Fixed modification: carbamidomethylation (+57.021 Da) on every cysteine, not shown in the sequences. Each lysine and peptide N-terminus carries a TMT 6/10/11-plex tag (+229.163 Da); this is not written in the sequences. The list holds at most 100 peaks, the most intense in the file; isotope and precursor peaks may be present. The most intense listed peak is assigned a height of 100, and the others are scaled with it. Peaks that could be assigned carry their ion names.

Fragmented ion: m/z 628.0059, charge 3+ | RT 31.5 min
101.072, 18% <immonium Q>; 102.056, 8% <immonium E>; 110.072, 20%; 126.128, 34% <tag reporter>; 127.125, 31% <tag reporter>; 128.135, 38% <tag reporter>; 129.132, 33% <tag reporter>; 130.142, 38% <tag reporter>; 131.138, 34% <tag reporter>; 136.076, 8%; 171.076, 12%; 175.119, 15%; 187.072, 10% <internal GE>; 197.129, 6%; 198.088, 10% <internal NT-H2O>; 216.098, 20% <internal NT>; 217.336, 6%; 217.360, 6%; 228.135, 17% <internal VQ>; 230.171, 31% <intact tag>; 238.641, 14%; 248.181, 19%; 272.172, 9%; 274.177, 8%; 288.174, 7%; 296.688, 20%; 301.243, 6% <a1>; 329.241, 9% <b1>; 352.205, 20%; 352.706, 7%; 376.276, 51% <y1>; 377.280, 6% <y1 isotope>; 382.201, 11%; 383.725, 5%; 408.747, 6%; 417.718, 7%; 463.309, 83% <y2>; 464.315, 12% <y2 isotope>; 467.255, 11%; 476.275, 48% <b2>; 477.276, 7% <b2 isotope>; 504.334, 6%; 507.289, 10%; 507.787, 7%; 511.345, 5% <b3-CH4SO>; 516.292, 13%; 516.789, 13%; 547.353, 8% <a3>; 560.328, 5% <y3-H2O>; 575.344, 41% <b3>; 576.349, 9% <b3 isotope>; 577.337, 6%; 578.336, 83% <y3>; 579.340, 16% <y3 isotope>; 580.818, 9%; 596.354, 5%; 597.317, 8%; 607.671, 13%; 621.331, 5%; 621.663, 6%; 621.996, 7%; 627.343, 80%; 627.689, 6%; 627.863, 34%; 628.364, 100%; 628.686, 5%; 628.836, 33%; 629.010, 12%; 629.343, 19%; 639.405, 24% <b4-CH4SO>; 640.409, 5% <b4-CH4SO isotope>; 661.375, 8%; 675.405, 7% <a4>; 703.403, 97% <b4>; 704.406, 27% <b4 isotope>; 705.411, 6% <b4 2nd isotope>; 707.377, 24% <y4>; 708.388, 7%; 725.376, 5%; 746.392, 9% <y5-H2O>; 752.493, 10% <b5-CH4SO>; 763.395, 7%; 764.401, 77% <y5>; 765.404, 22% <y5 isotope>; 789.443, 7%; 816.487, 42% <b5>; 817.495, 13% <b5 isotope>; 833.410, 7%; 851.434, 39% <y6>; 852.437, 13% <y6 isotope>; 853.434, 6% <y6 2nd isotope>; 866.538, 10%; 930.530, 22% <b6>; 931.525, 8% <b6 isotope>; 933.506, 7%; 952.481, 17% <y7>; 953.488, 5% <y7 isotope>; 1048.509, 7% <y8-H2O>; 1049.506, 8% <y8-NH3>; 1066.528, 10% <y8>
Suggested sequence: VM[Oxidation]VQINTSGEDSK (secure, 99%)
Precursor error: +2.1 ppm
Protein: Pyridoxal phosphate homeostasis protein (Plpbp, A0ABK0LN13)
Residues: 141-153
Protein's organism: Rattus norvegicus
Measured neutral mass: 1880.996 Da
Stretches of unproven order: none

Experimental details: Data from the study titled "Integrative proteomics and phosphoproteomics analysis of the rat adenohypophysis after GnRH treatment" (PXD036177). The sample material stems from Rattus norvegicus. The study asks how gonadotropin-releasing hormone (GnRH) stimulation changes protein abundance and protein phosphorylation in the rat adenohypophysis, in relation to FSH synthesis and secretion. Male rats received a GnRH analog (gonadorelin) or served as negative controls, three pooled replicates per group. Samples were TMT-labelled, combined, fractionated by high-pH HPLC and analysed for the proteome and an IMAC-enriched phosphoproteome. Experimental condition: material: adenohypophysis; multiplexed conditions: negative control and GnRH (gonadorelin) treated. Protease: trypsin. Spectra were recorded on Q Exactive HF using HCD fragmentation.